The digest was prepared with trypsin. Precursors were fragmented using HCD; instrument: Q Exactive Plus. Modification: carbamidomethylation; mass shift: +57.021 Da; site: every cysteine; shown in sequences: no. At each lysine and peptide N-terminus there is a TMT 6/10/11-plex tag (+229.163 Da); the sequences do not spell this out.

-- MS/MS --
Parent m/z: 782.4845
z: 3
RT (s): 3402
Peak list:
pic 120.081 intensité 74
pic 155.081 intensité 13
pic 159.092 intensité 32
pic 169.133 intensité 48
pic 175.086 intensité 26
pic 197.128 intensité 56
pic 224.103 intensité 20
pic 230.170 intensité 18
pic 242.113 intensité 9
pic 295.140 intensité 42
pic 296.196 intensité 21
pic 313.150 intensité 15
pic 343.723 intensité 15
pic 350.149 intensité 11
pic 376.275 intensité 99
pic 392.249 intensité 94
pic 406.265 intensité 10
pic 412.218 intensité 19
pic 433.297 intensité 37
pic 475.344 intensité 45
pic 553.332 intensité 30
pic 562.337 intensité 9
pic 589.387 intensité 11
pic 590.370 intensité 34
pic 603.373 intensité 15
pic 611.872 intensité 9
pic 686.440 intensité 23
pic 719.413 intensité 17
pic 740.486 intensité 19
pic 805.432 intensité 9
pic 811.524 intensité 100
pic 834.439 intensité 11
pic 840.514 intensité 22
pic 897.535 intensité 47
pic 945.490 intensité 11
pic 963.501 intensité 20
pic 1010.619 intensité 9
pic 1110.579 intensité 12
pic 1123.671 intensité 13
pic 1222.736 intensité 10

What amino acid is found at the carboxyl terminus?
Lysine (K).

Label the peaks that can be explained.
155.081  int. PG
224.103  int. PGS-H2O
230.170  whole tag
242.113  int. PGS
313.150  int. APGS
343.723  y5++
376.275  y1
392.249  y6++
412.218  int. PGSAV
433.297  y2
589.387  y4
603.373  y11-NH3++
686.440  y5
740.486  b6
811.524  b7
840.514  y7
897.535  y8
1010.619  y9
1123.671  b11
1222.736  b12

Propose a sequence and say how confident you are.
LLGGGLAPGSAVLLGGPPGVGK
Estimated confidence: 99%